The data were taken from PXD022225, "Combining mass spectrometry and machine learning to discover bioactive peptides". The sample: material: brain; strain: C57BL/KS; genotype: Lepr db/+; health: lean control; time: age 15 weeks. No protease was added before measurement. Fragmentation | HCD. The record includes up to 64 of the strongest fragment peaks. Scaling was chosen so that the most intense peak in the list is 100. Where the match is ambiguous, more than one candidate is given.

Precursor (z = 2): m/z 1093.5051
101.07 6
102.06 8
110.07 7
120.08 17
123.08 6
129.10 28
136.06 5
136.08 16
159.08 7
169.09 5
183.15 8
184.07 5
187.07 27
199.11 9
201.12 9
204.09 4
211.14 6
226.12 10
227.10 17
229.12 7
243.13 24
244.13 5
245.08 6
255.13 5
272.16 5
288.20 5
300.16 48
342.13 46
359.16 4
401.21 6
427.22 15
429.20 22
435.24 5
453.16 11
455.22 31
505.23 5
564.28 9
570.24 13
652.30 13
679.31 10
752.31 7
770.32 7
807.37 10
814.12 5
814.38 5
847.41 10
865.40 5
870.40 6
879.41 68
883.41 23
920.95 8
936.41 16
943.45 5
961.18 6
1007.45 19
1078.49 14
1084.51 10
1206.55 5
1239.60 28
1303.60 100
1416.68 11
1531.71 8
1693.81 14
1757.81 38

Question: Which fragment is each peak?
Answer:
y2 +RL 288.20
y3 +M(ox) 435.24
y4 +E 564.28
y5 +D 679.31
y6 +Q 807.37
y7 +E 936.41
y8 +A 1007.45
y9 +A 1078.49
y10 +Q 1206.55
y11 +P 1303.60
y11++ 652.30
y12 +L 1416.68
y13 +D 1531.71
y15 +PE 1757.81
y15++ 879.41
b2 +DA 187.07
b3 +L 300.16
b4 +E 429.20
b7 +PED 770.32
b8 +L 883.41
y8-CH4SO 943.45
y11-CH4SO 1239.60
y15-CH4SO 1693.81
y15-CH4SO++ 847.41
y15-H2O++ 870.40
b7-H2O 752.31
b8-H2O 865.40
a2 159.08
a3 272.16
a4 401.21
p-H2O++ 1084.51
internal LP-CO 183.15
internal EP-CO 199.11
internal DL-CO 201.12
internal LP 211.14
internal PQ 226.12
internal EP 227.10
internal DL 229.12
internal LE 243.13
internal ED 245.08
internal PED 342.13
internal PEDL 455.22
imm(Q) 101.07
imm(E) 102.06

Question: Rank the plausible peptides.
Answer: {"DALEPEDLPQAAEQDEM(ox)RL": "firm, 99%"}

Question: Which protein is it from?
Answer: Somatostatin (Sst, P60041), residues 66 to 84.

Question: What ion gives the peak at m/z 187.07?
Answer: The identity of the m/z 187.07 peak is b2: the first 2 residues (DA), charge 1+.

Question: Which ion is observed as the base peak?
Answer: m/z 1303.60 is labelled y11, which refers to the last 11 residues (PQAAEQDEMRL), charge 1+.

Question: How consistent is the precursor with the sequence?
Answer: Against the calculated m/z of 1093.4995, the error is +5.1 ppm.